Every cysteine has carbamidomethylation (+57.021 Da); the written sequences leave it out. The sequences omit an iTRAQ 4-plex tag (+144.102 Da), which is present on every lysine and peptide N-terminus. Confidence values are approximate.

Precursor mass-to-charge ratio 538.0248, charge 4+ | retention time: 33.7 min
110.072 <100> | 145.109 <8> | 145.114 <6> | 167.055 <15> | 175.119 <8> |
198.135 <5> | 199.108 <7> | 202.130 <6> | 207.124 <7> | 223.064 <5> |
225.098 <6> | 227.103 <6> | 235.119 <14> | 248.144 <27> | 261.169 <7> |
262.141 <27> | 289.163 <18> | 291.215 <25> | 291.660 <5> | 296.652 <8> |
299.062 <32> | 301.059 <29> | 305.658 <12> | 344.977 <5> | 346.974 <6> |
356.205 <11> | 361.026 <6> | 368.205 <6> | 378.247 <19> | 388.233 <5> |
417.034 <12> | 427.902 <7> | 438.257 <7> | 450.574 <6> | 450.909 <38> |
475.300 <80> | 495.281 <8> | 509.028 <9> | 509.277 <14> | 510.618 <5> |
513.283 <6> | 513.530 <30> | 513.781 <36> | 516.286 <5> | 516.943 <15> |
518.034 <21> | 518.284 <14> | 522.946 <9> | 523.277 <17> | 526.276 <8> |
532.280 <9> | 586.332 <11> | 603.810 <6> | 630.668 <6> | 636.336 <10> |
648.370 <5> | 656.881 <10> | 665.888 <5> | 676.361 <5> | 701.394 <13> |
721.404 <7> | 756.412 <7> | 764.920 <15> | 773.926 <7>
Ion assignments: 110.072 (H immonium), 145.109 (cleaved tag), 199.108 (int(PE-CO)), 202.130 (b1), 207.124 (int(PH-CO)), 225.098 (int(HS)), 227.103 (int(PE)), 235.119 (int(PH)), 261.169 (a2), 262.141 (b4++), 289.163 (b2), 291.215 (y1), 296.652 (b5-H2O++), 305.658 (b5++), 368.205 (b3-H2O), 378.247 (y2), 427.902 (b10+++), 475.300 (y3), 495.281 (a4), 513.530 (p-H3PO4++++), 513.781 (p-H3PO4++++ 13C), 523.277 (b4), 586.332 (y4-H2O), 656.881 (y10-H3PO4++), 701.394 (y5), 721.404 (y11-H3PO4++), 764.920 (y12-H3PO4++)
Ranked matches:
- GSPHSEGGKRS[+79.9663]PEPSK, 95%
Calculated monoisotopic mass: 2148.0690 Da
Bond coverage: 9 of 15
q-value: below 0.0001
Protein: Nuclear receptor corepressor 2 (Ncor2, Q9WU42)
Location: 2151-2166
Precursor neutral mass: 2148.070 Da
Order not fixed by the main ion series: P3-H4, E6-R10, P12-E13

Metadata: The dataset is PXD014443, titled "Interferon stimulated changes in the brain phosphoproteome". Organism: Mus musculus. Sample details: material: primary astrocytes; extract: singly phosphorylated peptides; fraction: 2. Cleaved with trypsin. Recorded on Q Exactive.